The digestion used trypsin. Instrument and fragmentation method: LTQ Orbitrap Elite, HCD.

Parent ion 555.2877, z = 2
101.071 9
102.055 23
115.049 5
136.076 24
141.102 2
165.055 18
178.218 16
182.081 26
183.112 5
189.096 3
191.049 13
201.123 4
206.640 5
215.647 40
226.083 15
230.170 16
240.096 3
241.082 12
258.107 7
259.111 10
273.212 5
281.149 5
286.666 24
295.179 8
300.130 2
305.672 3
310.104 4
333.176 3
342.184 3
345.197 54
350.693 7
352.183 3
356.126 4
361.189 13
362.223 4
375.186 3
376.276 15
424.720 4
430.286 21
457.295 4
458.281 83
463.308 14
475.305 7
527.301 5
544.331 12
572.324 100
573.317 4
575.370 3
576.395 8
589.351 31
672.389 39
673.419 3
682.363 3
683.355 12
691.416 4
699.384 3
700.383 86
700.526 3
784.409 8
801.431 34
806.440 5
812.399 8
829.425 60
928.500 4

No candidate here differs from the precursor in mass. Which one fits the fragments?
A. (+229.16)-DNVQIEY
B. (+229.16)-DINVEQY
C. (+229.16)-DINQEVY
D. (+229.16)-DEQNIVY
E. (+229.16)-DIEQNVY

Best fit: C

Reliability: near certain
Labelled peaks: 182.081 -> y1 | 281.149 -> y2 | 345.197 -> b1 | 458.281 -> b2 | 572.324 -> b3 | 700.383 -> b4 | 829.425 -> b5 | 928.500 -> b6 | 683.355 -> b4-NH3 | 812.399 -> b5-NH3 | 430.286 -> a2 | 544.331 -> a3 | 672.389 -> a4 | 801.431 -> a5 | 240.096 -> int. QE-H2O | 258.107 -> int. QE | 101.071 -> immonium Q | 102.055 -> immonium E | 136.076 -> immonium Y | 230.170 -> whole tag